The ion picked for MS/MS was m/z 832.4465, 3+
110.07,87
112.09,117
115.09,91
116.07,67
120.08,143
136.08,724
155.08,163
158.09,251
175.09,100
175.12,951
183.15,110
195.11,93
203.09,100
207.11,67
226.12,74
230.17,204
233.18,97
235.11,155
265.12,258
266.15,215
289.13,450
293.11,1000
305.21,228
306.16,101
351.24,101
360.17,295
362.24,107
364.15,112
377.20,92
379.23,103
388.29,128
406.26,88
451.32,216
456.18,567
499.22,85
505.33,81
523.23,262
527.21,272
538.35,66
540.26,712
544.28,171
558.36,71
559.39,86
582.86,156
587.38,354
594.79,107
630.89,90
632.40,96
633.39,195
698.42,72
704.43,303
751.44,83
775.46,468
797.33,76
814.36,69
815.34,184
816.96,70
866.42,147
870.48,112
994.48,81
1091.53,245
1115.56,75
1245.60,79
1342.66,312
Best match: [+304.2071]-TVQAAPPALPGPPGAPVNMYSR, probability 99%
Modifications: a TMTpro tag on the N-terminus
Bond coverage: 12 of 21
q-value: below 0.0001
From protein: Protein transport protein Sec16A (SEC16A, O15027)
Neutral mass: 2494.318 Da
Residues whose order the peaks leave open: P6-L9, G14-A15, P16-S21
Assignments:
- 175.12: y1
- 136.08: imm(Y)
- 775.46: b5
- 1342.66: y13
- 704.43: b4
- 158.09: y1-NH3
- 1091.53: y10
- 305.21: intact tag
- 266.15: APP internal
- 633.39: b3
- 866.42: y7
- 112.09: imm(R-NH3)
- 594.79: y11 2+
- 379.23: PPAL internal
- 406.26: b1
- 994.48: y9
- 505.33: b2
- 1245.60: y12
- 226.12: PGA internal

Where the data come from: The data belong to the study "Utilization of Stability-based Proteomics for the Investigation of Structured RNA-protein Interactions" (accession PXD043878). Sample from Homo sapiens. Conditions of this sample: strain: LNCaP; material: nuclear lysate. Digestion: trypsin. Measured on Orbitrap Exploris 480 (HCD).